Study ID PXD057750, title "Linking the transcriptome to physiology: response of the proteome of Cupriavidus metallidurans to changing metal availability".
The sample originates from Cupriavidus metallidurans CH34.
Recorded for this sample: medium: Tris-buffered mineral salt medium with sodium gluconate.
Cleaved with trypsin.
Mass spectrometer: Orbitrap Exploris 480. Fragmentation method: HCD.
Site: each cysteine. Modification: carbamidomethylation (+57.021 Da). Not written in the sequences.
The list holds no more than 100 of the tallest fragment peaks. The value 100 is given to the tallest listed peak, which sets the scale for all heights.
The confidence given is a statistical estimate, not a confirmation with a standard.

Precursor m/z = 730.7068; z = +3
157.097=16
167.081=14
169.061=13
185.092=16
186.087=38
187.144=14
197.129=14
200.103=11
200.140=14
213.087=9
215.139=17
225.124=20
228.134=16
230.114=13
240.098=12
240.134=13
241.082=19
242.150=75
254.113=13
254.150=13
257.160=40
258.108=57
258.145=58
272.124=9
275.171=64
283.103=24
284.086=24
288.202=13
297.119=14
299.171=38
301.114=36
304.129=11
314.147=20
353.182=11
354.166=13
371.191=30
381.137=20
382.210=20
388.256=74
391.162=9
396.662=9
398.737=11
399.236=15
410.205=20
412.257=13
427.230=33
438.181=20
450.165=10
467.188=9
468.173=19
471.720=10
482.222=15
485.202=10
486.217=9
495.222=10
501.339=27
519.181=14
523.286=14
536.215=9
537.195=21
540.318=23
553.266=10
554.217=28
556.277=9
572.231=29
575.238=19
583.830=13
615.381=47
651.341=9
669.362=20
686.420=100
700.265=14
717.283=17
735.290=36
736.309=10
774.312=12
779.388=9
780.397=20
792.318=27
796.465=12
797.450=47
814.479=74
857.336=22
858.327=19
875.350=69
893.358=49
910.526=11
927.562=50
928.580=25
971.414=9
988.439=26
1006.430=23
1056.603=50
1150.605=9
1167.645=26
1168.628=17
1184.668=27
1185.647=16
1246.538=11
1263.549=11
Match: QGDPSSYGTIQELQANIIQK
Match confidence: 0.99
Could also be: -
Modified residues: none
Molecular formula: C94H152N26O34
Backbone bonds with an ion: 16 of 19
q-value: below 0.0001
Protein: Carboxymethylenebutenolidase (Dienelactone hydrolase) (Rmet_2622, Q1LK27)
Protein positions: 114-133
Protein's organism: Cupriavidus metallidurans
Observed mass: 2189.099 Da
Peak annotations:
y2 275.171
y3 388.256
y4 501.339
y5 615.381
y6 686.420
y7 814.479
y8 927.562
y9 1056.603
y10 1184.668
b2 186.087
b3 301.114
b5 485.202
b6 572.231
b7 735.290
b8 792.318
b9 893.358
b12 1263.549
y2-H2O 257.160
y2-NH3 258.145
y7-NH3 797.450
y8-NH3 910.526
y10-NH3 1167.645
y10-H2O^2 583.830
b2-NH3 169.061
b3-H2O 283.103
b3-NH3 284.086
b4-NH3 381.137
b5-H2O 467.188
b5-NH3 468.173
b6-H2O 554.217
b7-H2O 717.283
b8-H2O 774.312
b9-H2O 875.350
b10-H2O 988.439
PS-CO internal 157.097
PS-H2O internal 167.081
PS internal 185.092
TI-CO internal 187.144
TI-H2O internal 197.129
QA internal 200.103
NI-CO internal 200.140
DP internal 213.087
TI internal 215.139
NI internal 228.134
QE-CO internal 230.114
QE-H2O internal 240.098
IQ internal 242.150
PSS-H2O internal 254.113
QE internal 258.108
PSS internal 272.124
ANI internal 299.171
QAN internal 314.147
IQE-H2O internal 353.182
IQE internal 371.191
ANII internal 412.257
LQAN internal 427.230